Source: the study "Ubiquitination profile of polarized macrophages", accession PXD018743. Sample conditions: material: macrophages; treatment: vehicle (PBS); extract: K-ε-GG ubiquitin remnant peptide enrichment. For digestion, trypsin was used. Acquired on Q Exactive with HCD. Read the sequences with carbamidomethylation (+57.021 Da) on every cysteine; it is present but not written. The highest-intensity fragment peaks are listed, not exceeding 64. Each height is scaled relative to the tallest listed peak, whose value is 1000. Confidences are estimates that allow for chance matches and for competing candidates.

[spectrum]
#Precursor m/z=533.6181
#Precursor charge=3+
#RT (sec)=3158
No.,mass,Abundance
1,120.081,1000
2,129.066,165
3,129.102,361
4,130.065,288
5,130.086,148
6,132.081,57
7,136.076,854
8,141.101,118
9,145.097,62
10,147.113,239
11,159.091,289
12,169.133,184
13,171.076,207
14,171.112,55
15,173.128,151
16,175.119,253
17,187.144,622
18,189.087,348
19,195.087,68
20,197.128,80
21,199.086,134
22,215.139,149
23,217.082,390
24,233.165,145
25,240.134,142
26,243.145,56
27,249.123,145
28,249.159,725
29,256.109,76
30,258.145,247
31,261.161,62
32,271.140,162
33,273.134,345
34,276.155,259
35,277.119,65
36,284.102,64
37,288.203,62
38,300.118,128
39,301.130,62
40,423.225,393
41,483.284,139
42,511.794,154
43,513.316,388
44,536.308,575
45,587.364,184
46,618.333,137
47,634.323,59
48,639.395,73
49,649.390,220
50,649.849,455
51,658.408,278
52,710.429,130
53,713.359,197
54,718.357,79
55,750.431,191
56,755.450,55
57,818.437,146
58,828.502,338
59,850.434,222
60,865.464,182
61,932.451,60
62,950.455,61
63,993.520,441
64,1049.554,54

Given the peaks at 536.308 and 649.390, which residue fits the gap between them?
The step is 113.082; leucine or isoleucine (L/I) has residue mass 113.084 and matches it.

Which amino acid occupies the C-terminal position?
Lysine, K.

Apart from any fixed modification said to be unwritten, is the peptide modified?
Yes, it has a diglycine remnant of ubiquitin on K4.

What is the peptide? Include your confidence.
LYSK[GG]GADTILFEK
Confidence: almost certain

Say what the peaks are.
imm(F) (120.081), internal GA (129.066), y(1)-H2O (129.102), y(1)-NH3 (130.086), imm(Y) (136.076), y(1) (147.113), internal TI-CO (187.144), internal DT-CO (189.087), internal TI-H2O (197.128), internal TI (215.139), internal DT (217.082), internal LF-CO (233.165), internal FE-CO (249.123), a(2) (249.159), y(2)-H2O (258.145), internal LF (261.161), y(2) (276.155), internal FE (277.119), y(3) (423.225), y(4) (536.308), y(10)^2 (618.333), y(5) (649.390), b(12)-NH3^2 (718.357), y(6) (750.431), y(7) (865.464), b(8)-H2O (932.451), b(8) (950.455), y(9) (993.520)

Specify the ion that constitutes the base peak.
Peak m/z 120.081 -> imm(F): the immonium ion of phenylalanine.